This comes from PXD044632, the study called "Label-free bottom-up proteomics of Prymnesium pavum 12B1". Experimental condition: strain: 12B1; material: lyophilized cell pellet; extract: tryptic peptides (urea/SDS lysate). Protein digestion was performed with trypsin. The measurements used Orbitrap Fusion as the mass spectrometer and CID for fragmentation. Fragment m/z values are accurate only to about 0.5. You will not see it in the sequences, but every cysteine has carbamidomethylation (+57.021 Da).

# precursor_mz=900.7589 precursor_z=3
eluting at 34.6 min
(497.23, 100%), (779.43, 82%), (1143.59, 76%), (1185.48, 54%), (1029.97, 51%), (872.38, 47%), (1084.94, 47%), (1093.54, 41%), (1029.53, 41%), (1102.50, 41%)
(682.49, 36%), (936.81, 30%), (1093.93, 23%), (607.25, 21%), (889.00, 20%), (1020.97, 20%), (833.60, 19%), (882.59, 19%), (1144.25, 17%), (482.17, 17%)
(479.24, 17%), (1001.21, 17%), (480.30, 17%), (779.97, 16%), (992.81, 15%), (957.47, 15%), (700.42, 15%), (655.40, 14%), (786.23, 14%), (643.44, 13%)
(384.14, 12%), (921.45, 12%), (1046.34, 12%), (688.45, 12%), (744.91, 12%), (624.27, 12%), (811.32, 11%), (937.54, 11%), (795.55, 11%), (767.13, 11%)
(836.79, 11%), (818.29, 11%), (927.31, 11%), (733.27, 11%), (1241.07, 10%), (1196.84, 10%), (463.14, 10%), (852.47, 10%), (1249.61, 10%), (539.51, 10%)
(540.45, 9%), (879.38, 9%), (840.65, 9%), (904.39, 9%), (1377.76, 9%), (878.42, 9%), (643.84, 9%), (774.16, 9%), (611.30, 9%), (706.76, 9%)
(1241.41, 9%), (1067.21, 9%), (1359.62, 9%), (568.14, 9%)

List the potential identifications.
TTQALQGQEGEPHQQNAAEGGAPPQR [secure, 99%]

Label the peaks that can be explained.
497.23 -> y4, 643.44 -> b6, 682.49 -> y7, 700.42 -> b7, 779.43 -> y15++, 872.38 -> y17++, 882.59 -> y9, 936.81 -> y18++ or b18-H2O++, 957.47 -> b9, 1001.21 -> y19++ or b19-H2O++, 1029.97 -> y20++, 1067.21 -> b21++, 1093.54 -> y21++, 1102.50 -> b22++, 1143.59 -> b11, 1185.48 -> y23++, 1249.61 -> y24++, 1377.76 -> b13

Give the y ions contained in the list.
y4, y7, y9, y15, y17, y20, y21, y23 and y24.

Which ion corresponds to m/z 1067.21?
The peak at m/z 1067.21 belongs to b21++, i.e. the first 21 residues (TTQALQGQEGEPHQQNAAEGG), charge 2+.

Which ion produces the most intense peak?
The peak at m/z 497.23 comes from y4, that is, the last 4 residues (PPQR), charge 1+.